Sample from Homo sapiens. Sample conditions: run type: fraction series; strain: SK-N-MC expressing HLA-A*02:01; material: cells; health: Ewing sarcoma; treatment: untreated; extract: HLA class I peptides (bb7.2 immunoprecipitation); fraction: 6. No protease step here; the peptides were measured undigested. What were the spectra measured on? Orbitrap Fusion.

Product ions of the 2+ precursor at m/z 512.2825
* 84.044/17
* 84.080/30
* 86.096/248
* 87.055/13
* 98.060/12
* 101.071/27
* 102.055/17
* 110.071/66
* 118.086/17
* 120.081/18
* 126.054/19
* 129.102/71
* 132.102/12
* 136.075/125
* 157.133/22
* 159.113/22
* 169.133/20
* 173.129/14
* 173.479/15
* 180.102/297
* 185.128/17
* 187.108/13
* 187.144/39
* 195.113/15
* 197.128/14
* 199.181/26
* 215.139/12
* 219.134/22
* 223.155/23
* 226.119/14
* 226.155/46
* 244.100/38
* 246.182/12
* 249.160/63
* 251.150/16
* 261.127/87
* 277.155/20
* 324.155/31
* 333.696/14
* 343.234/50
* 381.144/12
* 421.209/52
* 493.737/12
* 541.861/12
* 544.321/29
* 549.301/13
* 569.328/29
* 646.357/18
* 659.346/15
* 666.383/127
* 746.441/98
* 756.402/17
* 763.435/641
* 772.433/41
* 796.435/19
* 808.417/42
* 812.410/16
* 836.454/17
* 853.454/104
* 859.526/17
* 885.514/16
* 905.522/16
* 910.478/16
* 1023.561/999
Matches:
#1 LM[Oxidation]PPPEPKV | confident
Calculated monoisotopic mass: 1022.5471 Da
Precursor mass error: +3.3 ppm
Matched intensity: 60%
Protein: U4/U6 small nuclear ribonucleoprotein Prp3 (PRPF3, O43395)
Location: 468-476
Protein's organism: Homo sapiens
Neutral mass: 1022.550 Da
Stretches of unproven order: P5-E6
Peak identities: 118.086 (y1) | 246.182 (y2) | 343.234 (y3) | 569.328 (y5) | 666.383 (y6) | 333.696 (y6^2) | 763.435 (y7) | 910.478 (y8) | 261.127 (b2) | 197.128 (b2-CH4SO) | 1023.561 (precursor) | 324.155 (PPE internal) | 421.209 (PPPE internal) | 549.301 (PPEPK internal) | 646.357 (PPPEPK internal) | 84.044 (Imm-E-H2O) | 84.080 (Imm-K-NH3) | 86.096 (Imm-L/I) | 102.055 (Imm-E)